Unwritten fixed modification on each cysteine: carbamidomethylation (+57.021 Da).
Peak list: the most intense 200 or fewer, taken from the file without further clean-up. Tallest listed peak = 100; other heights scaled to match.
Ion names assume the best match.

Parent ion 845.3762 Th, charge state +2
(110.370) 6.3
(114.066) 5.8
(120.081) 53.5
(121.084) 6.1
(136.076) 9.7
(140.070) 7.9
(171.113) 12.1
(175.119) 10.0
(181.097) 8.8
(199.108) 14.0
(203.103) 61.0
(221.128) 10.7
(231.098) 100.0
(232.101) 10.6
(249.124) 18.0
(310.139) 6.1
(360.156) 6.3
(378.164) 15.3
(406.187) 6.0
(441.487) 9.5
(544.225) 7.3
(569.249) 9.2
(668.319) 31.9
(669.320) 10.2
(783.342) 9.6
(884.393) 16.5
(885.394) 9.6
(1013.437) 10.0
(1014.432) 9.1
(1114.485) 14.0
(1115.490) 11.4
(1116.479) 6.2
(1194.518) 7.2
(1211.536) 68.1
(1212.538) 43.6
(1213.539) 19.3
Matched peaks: 175.119 (y1) | 406.187 (y3) | 569.249 (y4) | 668.319 (y5) | 783.342 (y6) | 884.393 (y7) | 1013.437 (y8) | 1114.485 (y9) | 1211.536 (y10) | 231.098 (b2) | 378.164 (b3) | 1194.518 (y10-NH3) | 360.156 (b3-H2O) | 203.103 (a2) | 171.113 (int TP-CO) | 181.097 (int TP-H2O) | 199.108 (int TP) | 221.128 (int FT-CO) | 249.124 (int FT) | 544.225 (int PTETD) | 120.081 (imm F) | 136.076 (imm Y) | 121.084 (imm F isotope) | 232.101 (b2 isotope) | 669.320 (y5 isotope) | 885.394 (y7 isotope) | 1014.432 (y8 isotope) | 1115.490 (y9 isotope) | 1212.538 (y10 isotope) | 1213.539 (y10 2nd isotope)
Interpretation: TEFTPTETDVYACR
ID confidence: 0.99
Elemental formula: C72H108N18O27S
Precursor error: +1.6 ppm
Bonds covered: 11 of 13
From protein: Beta-2-microglobulin (B2m, P07151)
Location: 88-101
Specificity: one end was not made by the enzyme
Stretches of unproven order: T1-E2, A12-C13

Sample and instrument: Sample species: Rattus norvegicus. Sample conditions: method: nanoLC-MS/MS, data-dependent acquisition, label-free. The protein sample was treated with trypsin for digestion.